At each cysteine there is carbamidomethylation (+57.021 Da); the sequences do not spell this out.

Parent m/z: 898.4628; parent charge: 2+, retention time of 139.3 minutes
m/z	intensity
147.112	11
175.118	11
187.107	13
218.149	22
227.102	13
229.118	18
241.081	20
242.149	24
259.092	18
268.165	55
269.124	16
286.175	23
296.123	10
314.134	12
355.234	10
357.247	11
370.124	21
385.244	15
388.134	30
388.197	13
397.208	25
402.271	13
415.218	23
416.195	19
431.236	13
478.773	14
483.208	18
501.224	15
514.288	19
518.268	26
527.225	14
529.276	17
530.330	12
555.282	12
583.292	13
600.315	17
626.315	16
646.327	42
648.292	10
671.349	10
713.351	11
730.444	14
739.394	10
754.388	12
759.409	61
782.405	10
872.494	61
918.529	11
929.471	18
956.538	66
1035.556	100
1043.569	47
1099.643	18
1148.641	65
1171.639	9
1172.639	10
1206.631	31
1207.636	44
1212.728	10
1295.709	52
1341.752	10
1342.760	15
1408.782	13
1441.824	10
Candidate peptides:
1. EEELFLYLLQSGQAR, probability 0.99
Molecular formula: C81H126N20O26
Calculated monoisotopic mass: 1794.9152 Da
Share of listed intensity explained: 43%
Bond coverage: 11 of 14
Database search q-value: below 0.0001
Protein match: Peroxisomal bifunctional enzyme (EHHADH, Q08426)
Species: Homo sapiens
Observed mass: 1794.911 Da
Stretches of unproven order: G12-A14
Identified fragments: 175.118 (y_1); 241.081 (b_2-H2O); 242.149 (int. LQ); 259.092 (b_2); 355.234 (int. LLQ); 370.124 (b_3-H2O); 388.134 (b_3); 431.236 (y_4); 483.208 (b_4-H2O); 501.224 (b_4); 518.268 (y_5); 646.327 (y_6); 648.292 (b_5); 759.409 (y_7); 872.494 (y_8); 1035.556 (y_9); 1148.641 (y_10); 1295.709 (y_11); 1408.782 (y_12)
Likely interfering peptide: VSVVEPGNFIAATSLYSPESIQAIAK/3 at m/z 897.81, with 147.112 (y_1); 187.107 (b_2); 218.149 (y_2); 286.175 (b_3); 385.244 (b_4); 402.271 (y_4); 514.288 (b_5); 530.330 (y_5); 730.444 (y_7); 782.405 (b_8); 929.471 (b_9); 956.538 (y_9); 1043.569 (y_10); 1206.631 (y_11)

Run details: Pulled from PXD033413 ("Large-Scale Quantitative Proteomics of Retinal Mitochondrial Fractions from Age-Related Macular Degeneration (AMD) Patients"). The analysed material came from Homo sapiens. Sample conditions: material: retinal pigment epithelium, organelle-enriched fraction; clinical group: no AMD (Minnesota Grading System stage 1). Proteins were proteolysed with trypsin. The data come from Orbitrap Fusion Lumos.